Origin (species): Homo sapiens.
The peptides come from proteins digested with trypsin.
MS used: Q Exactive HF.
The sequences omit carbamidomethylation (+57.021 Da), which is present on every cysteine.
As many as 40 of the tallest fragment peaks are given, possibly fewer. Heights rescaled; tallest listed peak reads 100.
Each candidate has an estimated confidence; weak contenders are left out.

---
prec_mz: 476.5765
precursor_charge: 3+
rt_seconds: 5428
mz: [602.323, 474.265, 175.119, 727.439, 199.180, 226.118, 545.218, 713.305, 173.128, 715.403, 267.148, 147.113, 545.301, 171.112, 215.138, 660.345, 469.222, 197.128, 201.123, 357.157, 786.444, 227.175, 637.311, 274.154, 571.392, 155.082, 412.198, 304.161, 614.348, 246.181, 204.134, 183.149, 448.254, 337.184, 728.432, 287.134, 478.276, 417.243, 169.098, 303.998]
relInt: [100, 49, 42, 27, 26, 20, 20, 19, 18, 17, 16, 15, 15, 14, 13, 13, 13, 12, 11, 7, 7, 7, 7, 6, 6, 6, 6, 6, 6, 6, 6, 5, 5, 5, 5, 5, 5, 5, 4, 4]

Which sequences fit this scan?
MGPAMGPALGAGIER
Estimated confidence: high

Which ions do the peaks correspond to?
175.119: y1, 304.161: y2, 417.243: y3, 474.265: y4, 545.301: y5, 602.323: y6, 715.403: y7, 786.444: y8, 357.157: b4, 545.218: b6, 713.305: b8, 287.134: y2-17, 155.082: int(GP), 169.098: int(PA), 171.112: int(LG), 226.118: int(GPA)